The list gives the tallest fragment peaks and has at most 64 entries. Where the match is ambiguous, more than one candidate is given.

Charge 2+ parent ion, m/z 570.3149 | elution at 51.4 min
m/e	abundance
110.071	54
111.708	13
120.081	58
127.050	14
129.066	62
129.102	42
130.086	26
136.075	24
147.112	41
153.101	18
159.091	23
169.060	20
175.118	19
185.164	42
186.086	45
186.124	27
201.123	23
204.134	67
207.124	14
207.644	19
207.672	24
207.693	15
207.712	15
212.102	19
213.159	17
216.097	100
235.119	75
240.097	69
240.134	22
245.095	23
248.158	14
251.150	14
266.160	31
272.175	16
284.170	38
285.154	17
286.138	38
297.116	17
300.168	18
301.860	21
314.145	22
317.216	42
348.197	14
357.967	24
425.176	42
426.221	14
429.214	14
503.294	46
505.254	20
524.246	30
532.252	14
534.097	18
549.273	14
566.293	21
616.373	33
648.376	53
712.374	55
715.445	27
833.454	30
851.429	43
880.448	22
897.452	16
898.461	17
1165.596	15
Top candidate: [-17.0265]-QQGQVLWLGK - secure, 99%
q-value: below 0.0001
What each peak is: [(129.102, "y(1)-H2O"), (130.086, "y(1)-NH3"), (147.112, "y(1)"), (159.091, "imm. W"), (186.124, "y(2)-H2O"), (204.134, "y(2)"), (212.102, "a(2)"), (240.097, "b(2)"), (285.154, "int GQV"), (297.116, "b(3)"), (314.145, "int QGQ"), (317.216, "y(3)"), (425.176, "b(4)"), (503.294, "y(4)"), (524.246, "b(5)"), (616.373, "y(5)"), (715.445, "y(6)")]

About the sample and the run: The protein sample was treated with trypsin for digestion. Fragmentation: HCD; instrument: Q Exactive.